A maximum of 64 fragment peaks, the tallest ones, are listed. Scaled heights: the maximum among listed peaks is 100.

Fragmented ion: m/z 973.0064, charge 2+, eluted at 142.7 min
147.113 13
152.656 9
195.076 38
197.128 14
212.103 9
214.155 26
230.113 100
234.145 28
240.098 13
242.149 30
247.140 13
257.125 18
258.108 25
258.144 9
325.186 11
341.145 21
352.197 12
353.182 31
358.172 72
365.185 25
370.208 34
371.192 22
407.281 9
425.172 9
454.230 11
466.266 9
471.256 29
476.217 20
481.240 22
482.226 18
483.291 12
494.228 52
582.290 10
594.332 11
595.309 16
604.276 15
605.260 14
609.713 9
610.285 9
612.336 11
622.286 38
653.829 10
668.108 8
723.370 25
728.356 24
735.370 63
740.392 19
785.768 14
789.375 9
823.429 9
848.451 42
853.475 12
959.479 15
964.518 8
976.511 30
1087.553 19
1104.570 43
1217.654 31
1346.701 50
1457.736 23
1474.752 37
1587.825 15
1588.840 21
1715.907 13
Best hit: TQQLQELQQIIQEMSK
Reliability: confident
Chemical formula: C82H141N23O29S | Monoisotopic mass: 1943.9986 Da | Explained intensity: 77% | Organism: Sparus aurata | Precursor neutral mass: 1943.998 Da
Fragment assignments: 147.113 [y1], 212.103 [b2-18], 214.155 [int(QL-28)], 230.113 [b2], 234.145 [y2], 240.098 [int(QE-18)], 242.149 [int(QL)], 257.125 [int(QQ)], 258.108 [int(QE)], 341.145 [b3-17], 353.182 [int(LQE-18)], 358.172 [b3], 365.185 [y3], 370.208 [int(QQL)], 371.192 [int(LQE)], 454.230 [b4-17], 471.256 [b4], 476.217 [y4-18], 483.291 [int(LQQI)], 494.228 [y4], 582.290 [b5-17], 604.276 [y5-18], 605.260 [y5-17], 622.286 [y5], 728.356 [b6], 735.370 [y6], 823.429 [b7-18], 848.451 [y7], 959.479 [y8-17], 976.511 [y8], 1087.553 [y9-17], 1104.570 [y9], 1217.654 [y10], 1346.701 [y11], 1457.736 [y12-17], 1474.752 [y12], 1587.825 [y13], 1588.840 [y13 iso1], 1715.907 [y14]

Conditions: The sample under study is from Sparus aurata. Experimental condition: material: skin mucus; treatment: hypoxia. The protein sample was treated with trypsin for digestion. Spectra from Q Exactive.